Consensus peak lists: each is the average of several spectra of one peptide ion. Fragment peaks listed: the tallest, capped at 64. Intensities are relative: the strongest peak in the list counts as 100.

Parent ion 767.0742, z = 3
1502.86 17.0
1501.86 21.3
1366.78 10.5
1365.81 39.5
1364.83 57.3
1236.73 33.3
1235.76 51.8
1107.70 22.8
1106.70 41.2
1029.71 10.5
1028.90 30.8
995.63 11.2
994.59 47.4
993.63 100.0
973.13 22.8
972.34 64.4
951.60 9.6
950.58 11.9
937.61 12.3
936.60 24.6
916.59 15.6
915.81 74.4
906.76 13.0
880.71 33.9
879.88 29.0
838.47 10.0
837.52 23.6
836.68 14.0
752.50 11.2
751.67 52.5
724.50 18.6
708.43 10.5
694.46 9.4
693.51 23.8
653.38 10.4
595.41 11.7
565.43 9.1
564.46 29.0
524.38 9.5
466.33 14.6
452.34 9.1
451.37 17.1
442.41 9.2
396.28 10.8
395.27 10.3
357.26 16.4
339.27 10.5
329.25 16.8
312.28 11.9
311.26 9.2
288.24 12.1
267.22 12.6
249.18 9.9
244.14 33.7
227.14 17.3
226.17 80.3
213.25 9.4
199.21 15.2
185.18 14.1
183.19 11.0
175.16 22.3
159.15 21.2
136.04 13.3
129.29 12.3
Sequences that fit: {"GSVLLASGLHEEIGGWELYLR": "secure, 99%"}
PTMs: none
Chemical formula: C105H163N27O31
Ion assignments:
| m/z | ion |
|---|---|
| 136.04 | imm. Y |
| 159.15 | imm. W |
| 175.16 | y_1 |
| 226.17 | y_3++ or b_3-H2O |
| 244.14 | b_3 |
| 288.24 | y_2 |
| 339.27 | b_4-H2O |
| 357.26 | b_4 |
| 442.41 | a_5 |
| 451.37 | y_3 |
| 564.46 | y_4 |
| 565.43 | y_4 M+1 |
| 693.51 | y_5 |
| 694.46 | y_5 M+1 |
| 751.67 | y_12++ |
| 836.68 | y_14++ |
| 906.76 | y_16-H2O++ |
| 915.81 | y_16++ |
| 936.60 | y_7 |
| 937.61 | y_7 M+1 |
| 972.34 | y_17++ |
| 993.63 | y_8 |
| 994.59 | y_8 M+1 |
| 1028.90 | y_18++ |
| 1106.70 | y_9 |
| 1107.70 | y_9 M+1 |
| 1235.76 | y_10 |
| 1236.73 | y_10 M+1 |
| 1364.83 | y_11 |
| 1365.81 | y_11 M+1 |
| 1501.86 | y_12 |
| 1502.86 | y_12 M+1 |

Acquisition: Species of origin: Zea mays. MS2 fragmentation method: HCD. Expect fragment mass errors of up to 0.5 m/z.